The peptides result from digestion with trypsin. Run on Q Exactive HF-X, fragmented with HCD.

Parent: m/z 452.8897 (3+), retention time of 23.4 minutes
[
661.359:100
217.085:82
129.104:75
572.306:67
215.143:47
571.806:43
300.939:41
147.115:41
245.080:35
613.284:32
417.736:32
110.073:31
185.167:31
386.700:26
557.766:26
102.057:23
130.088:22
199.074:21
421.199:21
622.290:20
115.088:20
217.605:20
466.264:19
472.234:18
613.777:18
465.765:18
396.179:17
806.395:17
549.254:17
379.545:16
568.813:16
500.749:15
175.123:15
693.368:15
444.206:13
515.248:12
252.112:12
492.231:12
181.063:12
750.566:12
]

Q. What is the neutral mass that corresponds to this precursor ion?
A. Subtract 1.00728 from the m/z and multiply the result by 3: 1355.647 Da.

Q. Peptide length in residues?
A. Number of residues: 12.

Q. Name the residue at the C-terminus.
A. K, that is, lysine.

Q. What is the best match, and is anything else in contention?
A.
- LENGHNSIESEK (confident, 99%)

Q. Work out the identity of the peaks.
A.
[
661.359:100 ?
217.085:82 ?
129.104:75 y1-H2O
572.306:67 ?
215.143:47 a2
571.806:43 ?
300.939:41 ?
147.115:41 y1
245.080:35 ?
613.284:32 y11-H2O 2+
417.736:32 ?
110.073:31 imm. H
185.167:31 ?
386.700:26 ?
557.766:26 y10 2+
102.057:23 imm. E
130.088:22 y1-NH3
199.074:21 ?
421.199:21 ?
622.290:20 y11 2+
115.088:20 ?
217.605:20 ?
466.264:19 ?
472.234:18 y8 2+
613.777:18 y11-NH3 2+
465.765:18 ?
396.179:17 ?
806.395:17 y7
549.254:17 y10-NH3 2+
379.545:16 ?
568.813:16 ?
500.749:15 y9 2+
175.123:15 ?
693.368:15 ?
444.206:13 ?
515.248:12 ?
252.112:12 ?
492.231:12 y4
181.063:12 ?
750.566:12 ?
]

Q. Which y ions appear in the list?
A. y1, y4, y7, y8, y9, y10 and y11.

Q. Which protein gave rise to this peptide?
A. Helix-turn-helix transcriptional regulator (KII88_06065, A0AB35FZL6, Leuconostoc gelidum), residues 35 to 46; it is shared, with other genes numbering 2.

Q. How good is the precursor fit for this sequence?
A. From the calculated m/z, 452.8845, an error of +11.4 ppm follows.

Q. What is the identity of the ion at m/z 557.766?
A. Peak at m/z 557.766, assigned y10 2+: the last 10 residues (NGHNSIESEK), charge 2+.